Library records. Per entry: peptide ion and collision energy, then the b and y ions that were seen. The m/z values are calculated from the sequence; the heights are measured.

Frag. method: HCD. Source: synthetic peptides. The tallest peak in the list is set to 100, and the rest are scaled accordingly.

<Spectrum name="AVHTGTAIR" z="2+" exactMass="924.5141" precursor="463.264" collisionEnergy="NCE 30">
<mzs>171.113 175.119 288.203 319.666 466.241 638.326 751.410</mzs>
<intensities>1 100 35 8 5 61 42</intensities>
<annotation>"b2" "y1" "y2" "b7^2" "b5" "b7" "b8"</annotation>
</Spectrum>

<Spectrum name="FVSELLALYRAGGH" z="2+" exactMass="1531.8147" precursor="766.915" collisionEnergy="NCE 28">
<mzs>156.077 213.098 247.144 270.120 334.176 341.157 422.725 463.219 479.267 497.258 535.809 576.303 600.330 643.846 660.321 689.380 689.387 693.380 760.424 773.405 844.442 873.508 957.526 1036.571 1070.611 1192.672 1199.653 1263.710 1286.685 1320.731 1377.753</mzs>
<intensities>20 7 27 8 9 15 1 21 4 21 5 21 8 52 56 12 12 7 14 57 100 5 66 2 22 8 7 4 34 4 10</intensities>
<annotation>"y1" "y2" "b2" "y3" "b3" "y4" "y8^2" "b4" "y9^2" "y5" "y10^2" "b5" "y11^2" "y12^2" "y6" "b13^2" "b6" "y13^2" "b7" "y7" "y8" "b8" "y9" "b9" "y10" "b10" "y11" "b11" "y12" "b12" "b13"</annotation>
</Spectrum>

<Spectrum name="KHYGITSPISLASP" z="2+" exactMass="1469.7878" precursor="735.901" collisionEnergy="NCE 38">
<mzs>116.071 203.103 266.161 442.735 542.793 599.330 599.335 700.378 787.410 1084.579</mzs>
<intensities>100 61 12 12 15 12 12 9 18 9</intensities>
<annotation>"y1" "y2" "b2" "b8^2" "b10^2" "b5" "b11^2" "b6" "b7" "b10"</annotation>
</Spectrum>

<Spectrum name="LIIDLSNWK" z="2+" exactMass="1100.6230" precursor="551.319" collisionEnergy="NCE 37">
<mzs>147.113 227.175 333.192 447.235 534.267 647.351 762.378 875.462</mzs>
<intensities>39 100 74 29 50 63 86 91</intensities>
<annotation>"y1" "b2" "y2" "y3" "y4" "y5" "y6" "y7"</annotation>
</Spectrum>

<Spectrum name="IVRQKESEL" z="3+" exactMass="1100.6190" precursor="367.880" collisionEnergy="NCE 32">
<mzs>132.102 213.160 369.261 377.732 421.248 445.241 485.769 494.775 497.319 625.414 754.457</mzs>
<intensities>100 13 18 15 16 11 33 24 27 17 18</intensities>
<annotation>"y1" "b2" "b3" "b6^2" "b7^2" "y7^2" "b8^2" "y8^2" "b4" "b5" "b6"</annotation>
</Spectrum>

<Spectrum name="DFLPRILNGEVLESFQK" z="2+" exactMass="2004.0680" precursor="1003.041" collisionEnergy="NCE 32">
<mzs>147.113 263.103 275.171 376.187 422.240 509.272 578.311 627.846 629.341 638.314 684.388 742.425 748.909 751.398 792.425 815.452 850.467 855.509 871.994 929.989 945.528 969.552 979.509 1026.573 1036.531 1150.574 1155.616 1254.684 1263.658 1367.768 1376.742 1496.811 1583.843 1629.896 1730.911 1858.970</mzs>
<intensities>31 48 60 14 52 100 16 28 12 43 13 9 9 32 8 24 17 28 10 2 87 19 3 3 20 8 56 55 3 27 5 37 11 3 6 2</intensities>
<annotation>"y1" "b2" "y2" "b3" "y3" "y4" "b10^2" "b11^2" "b5" "y5" "b12^2" "b6" "b13^2" "y6" "b14^2" "y14^2" "y7" "b7" "y15^2" "b16^2" "y16^2" "b8" "y8" "b9" "y9" "y10" "b10" "b11" "y11" "b12" "y12" "b13" "b14" "y14" "b15" "b16"</annotation>
</Spectrum>